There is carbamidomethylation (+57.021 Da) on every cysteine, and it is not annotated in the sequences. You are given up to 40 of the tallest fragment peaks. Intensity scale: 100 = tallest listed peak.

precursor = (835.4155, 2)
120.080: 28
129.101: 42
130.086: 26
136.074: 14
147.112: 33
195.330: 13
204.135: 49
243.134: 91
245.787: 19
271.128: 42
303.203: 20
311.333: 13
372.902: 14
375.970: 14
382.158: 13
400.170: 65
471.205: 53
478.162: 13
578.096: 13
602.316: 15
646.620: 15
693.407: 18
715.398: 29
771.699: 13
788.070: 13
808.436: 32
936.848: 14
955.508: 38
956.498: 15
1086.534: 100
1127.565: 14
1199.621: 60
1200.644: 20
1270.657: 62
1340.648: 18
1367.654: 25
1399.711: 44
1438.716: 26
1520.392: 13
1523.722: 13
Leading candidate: (ac)-DLEALMFDRSFVGK
Match confidence: 99%
Mods: acetylation on the N-terminus; Intensity explained: 73%; Cleavages seen: 10 of 13; Protein's organism: Homo sapiens; Residues whose order the peaks leave open: D1-L2, R9-F11
Explained peaks: 1086.534 [y9+], 243.134 [a2+], 400.170 [b3+], 1270.657 [y11+], 1199.621 [y10+], 471.205 [b4+], 204.135 [y2+], 1399.711 [y12+], 129.101 [y1-H2O+], 271.128 [b2+], 955.508 [y8+], 147.112 [y1+], 808.436 [y7+], 120.080 [immonium F], 130.086 [y1-NH3+], 1367.654 [b11+], 303.203 [y3+], 693.407 [y6+], 382.158 [b3-H2O+], 1523.722 [b13+]

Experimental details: The sample is from Homo sapiens. Cleavage enzyme: trypsin. Fragmentation was carried out by HCD.